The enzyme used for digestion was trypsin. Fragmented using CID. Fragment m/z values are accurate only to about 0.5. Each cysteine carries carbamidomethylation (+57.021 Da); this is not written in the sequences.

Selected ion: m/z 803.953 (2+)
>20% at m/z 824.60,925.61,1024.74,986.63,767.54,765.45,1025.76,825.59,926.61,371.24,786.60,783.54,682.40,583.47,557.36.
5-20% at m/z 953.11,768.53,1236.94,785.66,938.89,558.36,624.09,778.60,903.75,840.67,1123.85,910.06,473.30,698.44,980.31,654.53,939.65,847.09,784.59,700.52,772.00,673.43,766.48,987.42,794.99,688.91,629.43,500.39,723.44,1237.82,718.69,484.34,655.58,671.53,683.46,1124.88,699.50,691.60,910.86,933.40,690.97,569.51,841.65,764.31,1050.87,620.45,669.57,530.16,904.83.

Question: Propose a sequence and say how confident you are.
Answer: IIEQVVTGPLGEPVR (prob. 99%)

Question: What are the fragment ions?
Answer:
371.24	y(3)
500.39	y(4)
557.36	y(5)
767.54	y(7)
824.60	y(8)
925.61	y(9)
1024.74	y(10)
1123.85	y(11)
690.97	y(13)++
484.34	b(4)
583.47	b(5)
783.54	b(7)
840.67	b(8)
1050.87	b(10)
765.45	b(7)-H2O
654.53	a(6)
794.99	prec-H2O++
768.53	y(7) 13C
784.59	b(7) 13C
825.59	y(8) 13C
841.65	b(8) 13C
926.61	y(9) 13C
1025.76	y(10) 13C
1124.88	y(11) 13C

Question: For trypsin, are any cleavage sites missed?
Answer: No.

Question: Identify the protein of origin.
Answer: Glycerate kinase (glxK, P42100), residues 60 to 74.

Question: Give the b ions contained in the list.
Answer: b4, b5, b7, b8 and b10.